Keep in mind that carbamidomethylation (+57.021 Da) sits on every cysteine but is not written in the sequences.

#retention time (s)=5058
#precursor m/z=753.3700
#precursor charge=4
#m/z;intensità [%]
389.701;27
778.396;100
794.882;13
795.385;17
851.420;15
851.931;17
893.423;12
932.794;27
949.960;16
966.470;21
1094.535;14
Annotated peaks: nothing assigned
Best candidate: no peptide assigned
Observed mass: 3009.451 Da

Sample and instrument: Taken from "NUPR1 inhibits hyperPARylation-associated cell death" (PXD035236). Sample: Homo sapiens. Sample details: strain: MiaPaCa-2; material: cell lysate immunoprecipitate; genotype: Flag-NUPR1 overexpression; treatment: control (complete DMEM); time: 24 h; extract: anti-Flag immunoprecipitation. Protease: trypsin. Run on Q Exactive Plus, fragmented with HCD.